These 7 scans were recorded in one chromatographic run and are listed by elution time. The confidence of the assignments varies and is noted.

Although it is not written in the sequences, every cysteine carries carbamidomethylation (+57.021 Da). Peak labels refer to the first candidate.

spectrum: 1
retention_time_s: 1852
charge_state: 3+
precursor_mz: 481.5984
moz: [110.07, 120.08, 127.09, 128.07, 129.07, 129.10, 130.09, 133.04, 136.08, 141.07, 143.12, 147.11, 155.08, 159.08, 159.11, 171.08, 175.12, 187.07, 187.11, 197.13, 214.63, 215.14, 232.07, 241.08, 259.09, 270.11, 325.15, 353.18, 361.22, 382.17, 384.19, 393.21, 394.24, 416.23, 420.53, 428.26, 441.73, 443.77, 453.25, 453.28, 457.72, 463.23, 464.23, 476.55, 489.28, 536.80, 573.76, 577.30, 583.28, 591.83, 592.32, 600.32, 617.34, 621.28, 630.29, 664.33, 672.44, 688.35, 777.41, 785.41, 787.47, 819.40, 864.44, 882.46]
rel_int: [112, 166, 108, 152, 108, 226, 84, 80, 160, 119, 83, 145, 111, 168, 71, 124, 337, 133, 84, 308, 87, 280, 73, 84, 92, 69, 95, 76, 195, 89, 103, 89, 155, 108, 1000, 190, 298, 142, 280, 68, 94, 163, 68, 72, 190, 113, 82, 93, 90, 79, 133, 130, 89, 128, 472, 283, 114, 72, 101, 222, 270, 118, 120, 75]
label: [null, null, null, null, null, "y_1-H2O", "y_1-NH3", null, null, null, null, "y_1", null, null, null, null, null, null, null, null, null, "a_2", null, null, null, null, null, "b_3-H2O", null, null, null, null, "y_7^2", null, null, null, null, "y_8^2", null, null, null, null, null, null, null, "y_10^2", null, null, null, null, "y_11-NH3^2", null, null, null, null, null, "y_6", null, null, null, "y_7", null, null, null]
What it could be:
1. EIQN[Deamidated]AVN[Deamidated]GVKQIK	75%

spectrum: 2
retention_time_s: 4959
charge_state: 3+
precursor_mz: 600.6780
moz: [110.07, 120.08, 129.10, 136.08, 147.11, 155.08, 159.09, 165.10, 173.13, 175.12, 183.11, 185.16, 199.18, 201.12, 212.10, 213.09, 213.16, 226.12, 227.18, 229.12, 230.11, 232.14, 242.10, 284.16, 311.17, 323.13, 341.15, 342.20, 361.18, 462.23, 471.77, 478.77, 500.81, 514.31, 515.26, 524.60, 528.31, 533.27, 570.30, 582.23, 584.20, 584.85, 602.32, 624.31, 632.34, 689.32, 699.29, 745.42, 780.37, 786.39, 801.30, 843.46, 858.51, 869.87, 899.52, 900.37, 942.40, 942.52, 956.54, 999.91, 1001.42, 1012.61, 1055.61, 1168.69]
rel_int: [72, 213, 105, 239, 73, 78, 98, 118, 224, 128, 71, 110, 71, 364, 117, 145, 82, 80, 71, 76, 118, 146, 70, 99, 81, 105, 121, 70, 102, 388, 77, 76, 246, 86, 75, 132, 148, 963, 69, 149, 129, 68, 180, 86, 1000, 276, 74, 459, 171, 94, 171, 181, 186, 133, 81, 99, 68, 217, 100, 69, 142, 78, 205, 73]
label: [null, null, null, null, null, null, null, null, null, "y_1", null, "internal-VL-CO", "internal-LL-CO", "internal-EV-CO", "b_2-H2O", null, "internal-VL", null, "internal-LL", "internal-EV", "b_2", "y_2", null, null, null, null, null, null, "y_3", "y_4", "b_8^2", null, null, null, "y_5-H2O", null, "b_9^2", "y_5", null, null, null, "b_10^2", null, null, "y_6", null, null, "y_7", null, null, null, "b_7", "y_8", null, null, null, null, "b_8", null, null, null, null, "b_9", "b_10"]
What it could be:
1. [Carbamyl]-VSKEKEVVLLVATEGR	65%
2. VSKEK[Carbamyl]EVVLLVATEGR	10%
3. VSK[Carbamyl]EKEVVLLVATEGR	5%
The fragments leave the site open.

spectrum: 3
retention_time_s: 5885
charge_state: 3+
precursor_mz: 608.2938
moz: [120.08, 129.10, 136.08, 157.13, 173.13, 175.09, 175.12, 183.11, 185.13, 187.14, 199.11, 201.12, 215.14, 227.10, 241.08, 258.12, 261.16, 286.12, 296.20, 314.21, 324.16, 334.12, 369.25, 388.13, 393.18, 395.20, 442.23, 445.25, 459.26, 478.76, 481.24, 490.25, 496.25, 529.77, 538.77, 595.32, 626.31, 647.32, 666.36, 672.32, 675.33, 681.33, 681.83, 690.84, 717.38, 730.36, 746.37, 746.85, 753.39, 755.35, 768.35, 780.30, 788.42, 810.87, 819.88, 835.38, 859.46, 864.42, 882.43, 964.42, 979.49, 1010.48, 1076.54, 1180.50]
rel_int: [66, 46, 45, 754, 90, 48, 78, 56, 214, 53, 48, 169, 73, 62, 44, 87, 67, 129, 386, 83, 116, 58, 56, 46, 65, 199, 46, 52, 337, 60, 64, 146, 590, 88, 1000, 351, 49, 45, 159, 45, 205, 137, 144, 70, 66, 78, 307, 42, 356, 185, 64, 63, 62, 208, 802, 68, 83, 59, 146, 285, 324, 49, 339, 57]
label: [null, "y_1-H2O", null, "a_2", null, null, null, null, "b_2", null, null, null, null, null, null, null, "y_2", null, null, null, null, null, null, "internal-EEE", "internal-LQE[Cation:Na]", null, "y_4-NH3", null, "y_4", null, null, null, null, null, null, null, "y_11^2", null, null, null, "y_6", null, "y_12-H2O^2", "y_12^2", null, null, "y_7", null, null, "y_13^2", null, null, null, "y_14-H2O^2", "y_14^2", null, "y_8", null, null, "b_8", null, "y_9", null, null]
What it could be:
1. AIEEELQEIASEPTNK + a sodium ion in place of a proton (+21.982 Da) (site open)	90%

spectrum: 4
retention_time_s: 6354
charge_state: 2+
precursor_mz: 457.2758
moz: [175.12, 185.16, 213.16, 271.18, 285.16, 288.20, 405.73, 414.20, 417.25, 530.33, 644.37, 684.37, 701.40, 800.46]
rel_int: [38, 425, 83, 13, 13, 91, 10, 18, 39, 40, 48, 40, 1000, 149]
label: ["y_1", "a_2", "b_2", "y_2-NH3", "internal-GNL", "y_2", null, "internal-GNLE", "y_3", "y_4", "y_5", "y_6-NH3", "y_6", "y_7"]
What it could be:
1. LVGNLEIR	99%
Elemental formula: C40H72N12O12
Monoisotopic mass: 912.5393 Da

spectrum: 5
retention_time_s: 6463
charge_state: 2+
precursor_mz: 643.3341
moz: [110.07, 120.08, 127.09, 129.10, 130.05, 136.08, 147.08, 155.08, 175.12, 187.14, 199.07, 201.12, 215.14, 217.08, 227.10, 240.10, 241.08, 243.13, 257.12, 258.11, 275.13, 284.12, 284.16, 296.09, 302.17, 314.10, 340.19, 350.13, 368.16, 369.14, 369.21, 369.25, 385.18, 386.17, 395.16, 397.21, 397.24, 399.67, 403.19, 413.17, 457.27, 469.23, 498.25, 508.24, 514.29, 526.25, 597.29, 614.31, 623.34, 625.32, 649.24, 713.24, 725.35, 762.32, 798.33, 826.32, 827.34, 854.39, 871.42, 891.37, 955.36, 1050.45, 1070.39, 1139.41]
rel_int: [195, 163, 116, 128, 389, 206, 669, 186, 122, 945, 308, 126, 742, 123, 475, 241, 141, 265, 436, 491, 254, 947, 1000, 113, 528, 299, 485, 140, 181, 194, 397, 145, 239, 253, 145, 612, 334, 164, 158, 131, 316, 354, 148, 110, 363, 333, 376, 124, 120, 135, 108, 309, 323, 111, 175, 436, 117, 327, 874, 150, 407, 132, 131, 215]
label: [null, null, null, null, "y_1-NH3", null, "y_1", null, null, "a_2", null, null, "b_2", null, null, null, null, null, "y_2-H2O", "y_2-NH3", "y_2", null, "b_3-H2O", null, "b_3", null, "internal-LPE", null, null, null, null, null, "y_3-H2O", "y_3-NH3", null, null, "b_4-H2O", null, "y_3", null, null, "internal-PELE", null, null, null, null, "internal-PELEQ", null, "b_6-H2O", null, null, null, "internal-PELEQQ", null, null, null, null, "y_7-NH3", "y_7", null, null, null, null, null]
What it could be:
1. TLSLPELEQQQ	99%
Elemental formula: C55H92N14O21
Monoisotopic mass: 1284.6561 Da

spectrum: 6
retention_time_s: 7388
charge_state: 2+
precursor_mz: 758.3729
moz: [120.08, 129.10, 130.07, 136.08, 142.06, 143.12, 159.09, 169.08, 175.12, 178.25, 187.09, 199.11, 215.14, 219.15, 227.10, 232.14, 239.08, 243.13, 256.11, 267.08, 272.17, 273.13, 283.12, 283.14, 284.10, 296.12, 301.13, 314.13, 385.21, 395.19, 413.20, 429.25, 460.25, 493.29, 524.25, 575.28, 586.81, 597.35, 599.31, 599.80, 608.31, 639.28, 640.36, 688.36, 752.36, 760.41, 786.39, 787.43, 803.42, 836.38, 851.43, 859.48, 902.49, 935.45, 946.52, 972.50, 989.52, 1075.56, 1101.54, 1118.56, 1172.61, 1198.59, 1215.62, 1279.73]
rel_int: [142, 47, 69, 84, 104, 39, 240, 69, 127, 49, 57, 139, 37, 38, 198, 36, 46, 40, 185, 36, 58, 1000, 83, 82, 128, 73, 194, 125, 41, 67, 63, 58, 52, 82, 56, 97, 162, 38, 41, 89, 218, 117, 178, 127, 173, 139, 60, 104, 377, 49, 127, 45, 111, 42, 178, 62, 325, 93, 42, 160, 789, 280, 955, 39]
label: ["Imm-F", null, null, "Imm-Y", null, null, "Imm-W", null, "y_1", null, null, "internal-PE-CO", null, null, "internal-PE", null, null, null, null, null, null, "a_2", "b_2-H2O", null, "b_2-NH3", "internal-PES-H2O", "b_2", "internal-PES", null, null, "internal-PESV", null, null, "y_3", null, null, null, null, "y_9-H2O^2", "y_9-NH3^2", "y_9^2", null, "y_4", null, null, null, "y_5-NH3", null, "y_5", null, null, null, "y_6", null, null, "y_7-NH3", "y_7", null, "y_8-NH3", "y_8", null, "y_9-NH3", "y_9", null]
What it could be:
1. NWPESVYFFK[Carbamyl]R	90%
Elemental formula: C73H98N18O18
Monoisotopic mass: 1514.7306 Da

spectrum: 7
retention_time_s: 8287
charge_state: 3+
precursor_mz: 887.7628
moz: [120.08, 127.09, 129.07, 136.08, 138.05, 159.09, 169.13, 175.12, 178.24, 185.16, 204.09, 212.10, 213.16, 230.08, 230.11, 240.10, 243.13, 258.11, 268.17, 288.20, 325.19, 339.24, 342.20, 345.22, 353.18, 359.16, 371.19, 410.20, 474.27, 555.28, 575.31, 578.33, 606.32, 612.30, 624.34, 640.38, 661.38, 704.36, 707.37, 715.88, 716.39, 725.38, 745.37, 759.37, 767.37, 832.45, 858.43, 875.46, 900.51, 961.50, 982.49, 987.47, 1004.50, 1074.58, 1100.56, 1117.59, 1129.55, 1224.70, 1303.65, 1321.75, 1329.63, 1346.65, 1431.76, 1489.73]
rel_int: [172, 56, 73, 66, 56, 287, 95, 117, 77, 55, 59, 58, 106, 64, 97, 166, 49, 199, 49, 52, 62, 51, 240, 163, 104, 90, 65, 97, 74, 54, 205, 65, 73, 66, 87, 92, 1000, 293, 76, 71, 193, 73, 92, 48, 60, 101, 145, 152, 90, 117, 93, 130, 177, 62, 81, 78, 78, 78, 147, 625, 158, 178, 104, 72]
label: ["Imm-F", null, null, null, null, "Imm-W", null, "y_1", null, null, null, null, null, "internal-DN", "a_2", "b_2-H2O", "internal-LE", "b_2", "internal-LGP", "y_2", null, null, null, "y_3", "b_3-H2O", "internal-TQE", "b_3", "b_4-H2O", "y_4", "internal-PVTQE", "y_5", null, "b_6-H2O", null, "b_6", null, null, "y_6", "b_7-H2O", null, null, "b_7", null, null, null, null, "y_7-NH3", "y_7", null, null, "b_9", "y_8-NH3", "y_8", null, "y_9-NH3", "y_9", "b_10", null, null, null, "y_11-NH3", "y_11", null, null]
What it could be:
1. EQLGPVTQEFWDNLEK[Carbamyl]ETEGLR	90%
Elemental formula: C116H177N31O41
Monoisotopic mass: 2660.2718 Da

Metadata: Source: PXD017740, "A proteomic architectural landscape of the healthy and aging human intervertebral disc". Sample species: Homo sapiens. Recorded for this sample: material: intervertebral disc; extract: 4M guanidine hydrochloride extract, tryptic peptides; fraction: high pH reversed-phase fraction 2. Proteolysis: trypsin. Spectra were recorded on Orbitrap Fusion Lumos using HCD fragmentation.